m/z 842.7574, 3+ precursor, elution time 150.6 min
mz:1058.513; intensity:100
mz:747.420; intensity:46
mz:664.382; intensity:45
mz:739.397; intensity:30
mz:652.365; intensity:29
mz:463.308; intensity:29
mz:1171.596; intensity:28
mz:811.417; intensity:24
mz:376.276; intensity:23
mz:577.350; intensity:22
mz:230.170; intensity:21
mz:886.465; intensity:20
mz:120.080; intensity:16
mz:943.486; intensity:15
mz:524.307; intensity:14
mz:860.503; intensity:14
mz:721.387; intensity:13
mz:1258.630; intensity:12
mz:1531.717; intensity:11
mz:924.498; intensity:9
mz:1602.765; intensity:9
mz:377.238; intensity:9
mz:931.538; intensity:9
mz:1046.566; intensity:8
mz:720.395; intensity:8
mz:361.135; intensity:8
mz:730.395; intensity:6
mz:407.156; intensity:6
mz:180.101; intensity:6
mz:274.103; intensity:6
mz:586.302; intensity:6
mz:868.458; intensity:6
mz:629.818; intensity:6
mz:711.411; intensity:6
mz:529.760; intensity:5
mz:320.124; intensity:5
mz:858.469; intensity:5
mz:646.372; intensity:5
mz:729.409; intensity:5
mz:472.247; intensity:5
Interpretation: (tmt)-FFQSFGDLSSADAIM(ox)SNSK(tmt)
Match confidence: 0.99
Modified residues: a TMT 6/10/11-plex tag on the N-terminus, oxidation on M15 and a TMT 6/10/11-plex tag on K19 | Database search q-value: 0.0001 | Protein's organism: Felis catus | Order not shown by the fragments: S10-D12
Ion assignments:
mz:1058.513; intensity:100; annotation:b7
mz:747.420; intensity:46; annotation:y5-CH4SO
mz:664.382; intensity:45; annotation:y4
mz:739.397; intensity:30; annotation:b4
mz:652.365; intensity:29; annotation:b3
mz:463.308; intensity:29; annotation:y2
mz:1171.596; intensity:28; annotation:b8
mz:811.417; intensity:24; annotation:y5
mz:376.276; intensity:23; annotation:y1
mz:577.350; intensity:22; annotation:y3
mz:230.170; intensity:21; annotation:whole tag
mz:886.465; intensity:20; annotation:b5
mz:120.080; intensity:16; annotation:imm. F
mz:943.486; intensity:15; annotation:b6
mz:524.307; intensity:14; annotation:b2
mz:860.503; intensity:14; annotation:y6-CH4SO
mz:721.387; intensity:13; annotation:b4-H2O
mz:1258.630; intensity:12; annotation:b9
mz:1531.717; intensity:11; annotation:b12
mz:924.498; intensity:9; annotation:y6
mz:1602.765; intensity:9; annotation:b13
mz:377.238; intensity:9; annotation:b1
mz:931.538; intensity:9; annotation:y7-CH4SO
mz:1046.566; intensity:8; annotation:y8-CH4SO
mz:720.395; intensity:8; annotation:unassigned
mz:361.135; intensity:8; annotation:int. SSAD
mz:730.395; intensity:6; annotation:unassigned
mz:407.156; intensity:6; annotation:int. SFGD
mz:180.101; intensity:6; annotation:unassigned
mz:274.103; intensity:6; annotation:int. SAD
mz:586.302; intensity:6; annotation:unassigned
mz:868.458; intensity:6; annotation:b5-H2O
mz:629.818; intensity:6; annotation:unassigned
mz:711.411; intensity:6; annotation:unassigned
mz:529.760; intensity:5; annotation:unassigned
mz:320.124; intensity:5; annotation:int. FGD
mz:858.469; intensity:5; annotation:a5
mz:646.372; intensity:5; annotation:y4-H2O
mz:729.409; intensity:5; annotation:unassigned
mz:472.247; intensity:5; annotation:unassigned

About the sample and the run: Sample source (organism): Felis catus. Recorded for this sample: material: kidney medulla. For digestion, trypsin was used. The instrument in this experiment was Orbitrap Fusion Lumos.